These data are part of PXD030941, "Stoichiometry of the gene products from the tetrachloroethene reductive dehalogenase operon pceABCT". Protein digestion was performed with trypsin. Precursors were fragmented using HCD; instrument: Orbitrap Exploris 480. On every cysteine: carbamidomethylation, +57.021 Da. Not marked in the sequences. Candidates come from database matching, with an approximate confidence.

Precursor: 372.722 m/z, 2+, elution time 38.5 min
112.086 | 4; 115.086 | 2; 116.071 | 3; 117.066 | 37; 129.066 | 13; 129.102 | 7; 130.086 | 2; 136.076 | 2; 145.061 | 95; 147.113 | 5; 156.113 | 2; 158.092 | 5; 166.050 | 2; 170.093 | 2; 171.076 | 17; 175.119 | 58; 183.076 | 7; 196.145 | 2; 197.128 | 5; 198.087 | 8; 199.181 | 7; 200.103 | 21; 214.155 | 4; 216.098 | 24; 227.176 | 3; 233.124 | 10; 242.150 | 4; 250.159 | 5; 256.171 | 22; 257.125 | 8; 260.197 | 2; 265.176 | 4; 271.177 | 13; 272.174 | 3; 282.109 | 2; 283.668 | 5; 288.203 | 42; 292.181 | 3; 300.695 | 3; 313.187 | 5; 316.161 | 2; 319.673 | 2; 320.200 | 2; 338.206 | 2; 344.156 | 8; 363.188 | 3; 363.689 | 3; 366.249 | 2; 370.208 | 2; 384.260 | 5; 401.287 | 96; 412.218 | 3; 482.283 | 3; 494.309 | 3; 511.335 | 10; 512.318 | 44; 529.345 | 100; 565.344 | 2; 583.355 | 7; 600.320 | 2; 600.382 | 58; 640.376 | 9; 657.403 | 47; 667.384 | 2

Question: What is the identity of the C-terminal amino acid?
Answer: R, that is, arginine.

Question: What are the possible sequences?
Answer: SGAQIIR
Certainty: 0.99

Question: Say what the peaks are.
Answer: 529.345: y4, 401.287: y3, 145.061: b2, 175.119: y1, 600.382: y5, 657.403: y6, 512.318: y4-NH3, 288.203: y2, 117.066: a2, 216.098: b3, 200.103: internal-AQ, 129.066: internal-GA, 271.177: y2-NH3, 511.335: y4-H2O, 640.376: y6-NH3, 344.156: b4, 257.125: internal-GAQ, 198.087: b3-H2O, 199.181: internal-II-CO, 583.355: y5-NH3, 384.260: y3-NH3, 313.187: internal-AQI, 158.092: y1-NH3, 265.176: y4++, 242.150: internal-QI, 214.155: internal-QI-CO, 112.086: imm(R-NH3), 227.176: internal-II, 292.181: y5-NH3++, 300.695: y5++, 370.208: internal-GAQI, 316.161: a4

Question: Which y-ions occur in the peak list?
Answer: y1, y2, y3, y4, y5 and y6.